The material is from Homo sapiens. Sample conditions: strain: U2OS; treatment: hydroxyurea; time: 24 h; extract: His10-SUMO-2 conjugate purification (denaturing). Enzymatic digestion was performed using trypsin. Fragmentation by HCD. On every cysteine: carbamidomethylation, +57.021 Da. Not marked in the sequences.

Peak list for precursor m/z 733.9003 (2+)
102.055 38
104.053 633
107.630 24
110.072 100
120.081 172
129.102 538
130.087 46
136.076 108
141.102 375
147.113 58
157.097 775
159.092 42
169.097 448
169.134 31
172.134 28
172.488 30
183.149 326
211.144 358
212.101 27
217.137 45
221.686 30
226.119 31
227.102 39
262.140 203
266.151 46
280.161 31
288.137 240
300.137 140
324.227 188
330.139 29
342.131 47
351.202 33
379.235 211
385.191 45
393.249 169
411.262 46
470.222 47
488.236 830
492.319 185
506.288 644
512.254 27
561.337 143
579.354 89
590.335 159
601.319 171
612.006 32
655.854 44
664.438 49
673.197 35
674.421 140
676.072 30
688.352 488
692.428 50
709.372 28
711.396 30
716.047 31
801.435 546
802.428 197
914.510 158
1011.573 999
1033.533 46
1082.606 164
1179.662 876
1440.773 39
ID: (carb)-LMPAPLLSLPEDK (confidence 99%)
Modified residues: carbamylation on the N-terminus
Error: +0.7 ppm
Protein match: Ubiquitin carboxyl-terminal hydrolase 42 (USP42, Q9H9J4)
Neutral mass: 1465.786 Da
Order not fixed by the main ion series: P5-L6, P10-E11
Assigned peaks: {"y1": 147.11, "y2": 262.14, "y4": 488.24, "y5": 601.32, "y6": 688.35, "y7": 801.44, "y9": 1011.57, "y9 2+": 506.29, "y10": 1082.61, "y11": 1179.66, "y11 2+": 590.34, "y12 2+": 655.85, "b1": 157.10, "b2": 288.14, "b3": 385.19, "y1-NH3": 130.09, "y4-H2O": 470.22, "a1": 129.10, "PA-CO internal": 141.10, "PA internal": 169.10, "PL-CO internal": 183.15, "PL internal": 211.14, "PE internal": 227.10, "PAP internal": 266.15, "MPA internal": 300.14, "PLL internal": 324.23, "PED internal": 342.13, "PAPL internal": 379.24, "PLLS internal": 411.26, "PAPLL internal": 492.32, "PAPLLS internal": 579.35, "imm(E)": 102.06, "imm(M)": 104.05}